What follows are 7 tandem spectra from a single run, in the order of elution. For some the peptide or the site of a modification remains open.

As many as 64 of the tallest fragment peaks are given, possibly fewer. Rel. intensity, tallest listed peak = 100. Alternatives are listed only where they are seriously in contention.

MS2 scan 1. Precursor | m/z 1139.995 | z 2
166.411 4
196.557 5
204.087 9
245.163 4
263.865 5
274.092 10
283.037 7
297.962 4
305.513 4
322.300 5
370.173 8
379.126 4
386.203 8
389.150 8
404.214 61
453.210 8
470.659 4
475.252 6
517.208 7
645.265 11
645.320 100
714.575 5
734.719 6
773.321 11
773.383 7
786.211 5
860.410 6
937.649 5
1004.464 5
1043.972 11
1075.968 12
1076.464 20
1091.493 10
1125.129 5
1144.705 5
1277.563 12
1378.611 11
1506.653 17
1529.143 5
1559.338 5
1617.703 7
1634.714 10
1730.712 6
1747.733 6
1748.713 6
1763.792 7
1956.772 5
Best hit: GAP(+15.99)GAM(+15.99)GAQGATGESGSSGAP(+15.99)GAP(+15.99)GSK (moderate)
Ion assignments: b5 at 370.17, y4-H2O at 386.20, int. P(+15.99)GAM(+15.99) at 389.15, y4 at 404.21, b6-CH4SO at 453.21, y5 at 475.25, b6 at 517.21, b8 at 645.27, y7 at 645.32, b9 at 773.32, y9 at 773.38, y10 at 860.41, y12 at 1004.46, y25-CH4SO 2+ at 1043.97, y25 2+ at 1075.97, y25 2+ iso1 at 1076.46, y13 at 1091.49, y15 at 1277.56, y16 at 1378.61, y18 at 1506.65, y19-NH3 at 1617.70, y19 at 1634.71, b21-NH3 at 1730.71, b21 at 1747.73

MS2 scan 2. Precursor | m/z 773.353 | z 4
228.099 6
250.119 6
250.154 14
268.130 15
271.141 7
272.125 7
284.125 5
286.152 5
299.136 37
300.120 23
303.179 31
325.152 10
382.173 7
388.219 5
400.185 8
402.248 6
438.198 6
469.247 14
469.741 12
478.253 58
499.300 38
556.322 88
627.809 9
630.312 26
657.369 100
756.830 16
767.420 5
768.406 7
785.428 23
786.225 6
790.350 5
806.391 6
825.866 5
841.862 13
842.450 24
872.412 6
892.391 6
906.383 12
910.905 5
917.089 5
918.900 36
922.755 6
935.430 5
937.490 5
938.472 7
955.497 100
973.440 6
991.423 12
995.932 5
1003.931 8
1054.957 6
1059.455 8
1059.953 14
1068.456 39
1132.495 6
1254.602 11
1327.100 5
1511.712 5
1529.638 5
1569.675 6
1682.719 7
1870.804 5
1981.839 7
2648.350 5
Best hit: GP(+15.99)PGP(+15.99)P(+15.99)GPP(+15.99)GSQGHTGHAGEP(+15.99)GEP(+15.99)GQTGPVGAR (very weak); or GPP(+15.99)GP(+15.99)PGP(+15.99)P(+15.99)GSQGHTGHAGEP(+15.99)GEP(+15.99)GQTGPVGAR (very weak)
The fragments leave the site open.
Ion assignments (top candidate): b3-H2O at 250.12, y5 2+ at 250.15, b3 at 268.13, int. GP(+15.99)P(+15.99) at 284.13, y3-NH3 at 286.15, int. P(+15.99)GQ at 299.14, int. GEP(+15.99) at 300.12, y3 at 303.18, b4 at 325.15, int. P(+15.99)GQT at 400.19, y4 at 402.25, b5 at 438.20, y10-H2O 2+ at 469.25, y10-NH3 2+ at 469.74, y10 2+ at 478.25, y5 at 499.30, y6 at 556.32, y13 2+ at 627.81, y7 at 657.37, y8-H2O at 767.42, y8-NH3 at 768.41, y8 at 785.43, b17 2+ at 790.35, b18 2+ at 825.87, y9 at 842.45, b20 2+ at 918.90, y29 3+ at 922.76, y10-H2O at 937.49, y10-NH3 at 938.47, y10 at 955.50, b22 2+ at 1003.93, b23-H2O 2+ at 1059.46, b23-H2O 2+ iso1 at 1059.95, b23 2+ at 1068.46, y13 at 1254.60, y28 2+ at 1327.10, y16 at 1511.71

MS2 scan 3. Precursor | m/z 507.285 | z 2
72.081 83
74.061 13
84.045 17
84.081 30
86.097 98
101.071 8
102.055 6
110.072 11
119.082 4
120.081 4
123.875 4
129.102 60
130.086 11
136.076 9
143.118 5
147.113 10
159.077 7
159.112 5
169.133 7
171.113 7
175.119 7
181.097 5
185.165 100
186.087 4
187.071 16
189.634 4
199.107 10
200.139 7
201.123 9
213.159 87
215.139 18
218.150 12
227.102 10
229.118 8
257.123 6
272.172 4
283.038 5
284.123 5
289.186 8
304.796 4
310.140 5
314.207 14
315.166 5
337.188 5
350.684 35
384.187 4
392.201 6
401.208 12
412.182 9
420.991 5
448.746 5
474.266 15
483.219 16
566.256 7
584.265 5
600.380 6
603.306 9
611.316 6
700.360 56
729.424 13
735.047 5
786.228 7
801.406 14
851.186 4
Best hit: VLTPEGQAKA (very strong)
Chemical formula: C44H76N12O15
Explained intensity: 77%
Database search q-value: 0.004
Peptide ends: one end was not made by the enzyme
Ion assignments: imm(V) at 72.08, imm(T) at 74.06, imm(E-H2O) at 84.05, imm(K-NH3) at 84.08, imm(L/I) at 86.10, imm(Q) at 101.07, imm(E) at 102.06, int. EG-CO at 159.08, int. TP-CO at 171.11, int. TP-H2O at 181.10, a2 at 185.17, int. GQ at 186.09, int. EG at 187.07, int. TP at 199.11, y2-H2O at 200.14, y2-NH3 at 201.12, b2 at 213.16, int. LT at 215.14, y2 at 218.15, int. PE at 227.10, int. GQA at 257.12, int. PEG at 284.12, y3 at 289.19, b3 at 314.21, y7 2+ at 350.68, y8-H2O 2+ at 392.20, y8 2+ at 401.21, int. PEGQ at 412.18, y9-H2O 2+ at 448.75, y5 at 474.27, int. PEGQA at 483.22, y6 at 603.31, int. PEGQAK at 611.32, y7 at 700.36, y8 at 801.41

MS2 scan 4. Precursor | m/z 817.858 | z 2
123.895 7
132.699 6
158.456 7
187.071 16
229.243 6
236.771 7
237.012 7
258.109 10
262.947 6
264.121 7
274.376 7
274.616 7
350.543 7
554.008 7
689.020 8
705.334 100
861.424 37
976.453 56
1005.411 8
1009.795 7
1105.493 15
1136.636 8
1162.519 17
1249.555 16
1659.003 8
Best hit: GEAGASGEN(+0.98)GVP(+15.99)GTMGAR (moderate); or GEAGASGEN(+0.98)GVPGTM(+15.99)GAR (very weak)
The fragments leave the site open.
Ion assignments (top candidate): b2 at 187.07, b3 at 258.11, y7 at 705.33, y9 at 861.42, y10 at 976.45, y11 at 1105.49, y12 at 1162.52, y13 at 1249.56

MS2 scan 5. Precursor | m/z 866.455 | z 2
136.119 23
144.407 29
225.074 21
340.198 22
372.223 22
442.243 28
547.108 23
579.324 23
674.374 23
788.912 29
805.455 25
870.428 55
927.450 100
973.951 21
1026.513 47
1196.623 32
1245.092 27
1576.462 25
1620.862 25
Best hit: VGPGGPAGIVGPP(+15.99)GSSGPAGK (very weak)
Ion assignments: y4 at 372.22, b10 at 805.46, y10 at 870.43, y11 at 927.45, y12 at 1026.51, y14 at 1196.62

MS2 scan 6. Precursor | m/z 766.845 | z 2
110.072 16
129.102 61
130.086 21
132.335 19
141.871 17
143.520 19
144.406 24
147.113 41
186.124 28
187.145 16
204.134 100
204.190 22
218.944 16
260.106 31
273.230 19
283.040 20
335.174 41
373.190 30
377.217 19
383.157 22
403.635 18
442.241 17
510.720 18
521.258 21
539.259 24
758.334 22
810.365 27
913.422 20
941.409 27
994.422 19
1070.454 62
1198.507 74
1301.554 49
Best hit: DN(-17.03)GIRPSSMEQMGK (moderate)
Ion assignments: y1-H2O at 129.10, y1-NH3 at 130.09, y1 at 147.11, y2-H2O at 186.12, y2 at 204.13, int. QM at 260.11, y3 at 335.17, b4 at 383.16, b5 at 539.26, precursor-NH3 2+ at 758.33, b8 at 810.37, a9 at 913.42, b9 at 941.41, y9 at 994.42, b10 at 1070.45, b11 at 1198.51

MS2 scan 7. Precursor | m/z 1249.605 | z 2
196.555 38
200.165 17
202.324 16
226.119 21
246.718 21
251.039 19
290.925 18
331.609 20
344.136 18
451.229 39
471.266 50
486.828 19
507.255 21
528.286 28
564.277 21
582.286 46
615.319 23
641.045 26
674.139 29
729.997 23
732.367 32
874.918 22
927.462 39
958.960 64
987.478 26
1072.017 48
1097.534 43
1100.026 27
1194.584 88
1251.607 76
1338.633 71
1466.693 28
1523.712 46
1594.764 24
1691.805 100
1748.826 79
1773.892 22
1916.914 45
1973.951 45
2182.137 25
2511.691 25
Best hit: GELGPAGPAGPAGQSGPP(+15.99)GPSGASGPAGAR (moderate)
Ion assignments: int. GPA at 226.12, int. PAGPAG at 451.23, y5 at 471.27, b6-H2O at 507.26, y6 at 528.29, b7-H2O at 564.28, b7 at 582.29, y7 at 615.32, b9-H2O at 732.37, y21 2+ at 874.92, y11 at 927.46, y23 2+ at 958.96, y24 2+ at 987.48, y13 at 1097.53, y27 2+ at 1100.03, y14 at 1194.58, y15 at 1251.61, y16 at 1338.63, y17 at 1466.69, y18 at 1523.71, y19 at 1594.76, y20 at 1691.81, y21 at 1748.83, y23 at 1916.91, y24 at 1973.95

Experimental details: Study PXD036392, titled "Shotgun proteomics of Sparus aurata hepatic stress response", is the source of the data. This sample is of Sparus aurata origin. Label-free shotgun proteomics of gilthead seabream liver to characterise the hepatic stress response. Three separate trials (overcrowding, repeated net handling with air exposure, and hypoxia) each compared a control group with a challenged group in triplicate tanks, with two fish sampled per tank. Protein digestion was performed with trypsin. Source instrument: Q Exactive.